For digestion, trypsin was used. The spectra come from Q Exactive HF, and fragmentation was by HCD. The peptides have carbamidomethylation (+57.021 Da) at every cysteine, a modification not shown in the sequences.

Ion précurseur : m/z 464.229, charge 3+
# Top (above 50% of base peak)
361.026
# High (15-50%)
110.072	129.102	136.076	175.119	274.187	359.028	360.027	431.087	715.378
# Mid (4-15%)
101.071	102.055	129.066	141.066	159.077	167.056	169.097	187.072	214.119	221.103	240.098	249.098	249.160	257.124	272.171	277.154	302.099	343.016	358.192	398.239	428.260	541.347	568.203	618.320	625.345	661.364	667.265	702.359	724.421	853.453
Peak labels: 110.072 imm H | 274.187 y2 | 129.102 a2 | 175.119 y1 | 102.055 imm E | 625.345 y5 | 724.421 y6 | 853.453 y7 | 302.099 internal GED | 667.265 b6
Leading candidate: VGEDHEVHVDVR, 90%
Calculated mass: 1389.6637 Da
Matched intensity: 29%
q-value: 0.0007
Residues whose order the peaks leave open: V1-H5, H8-D10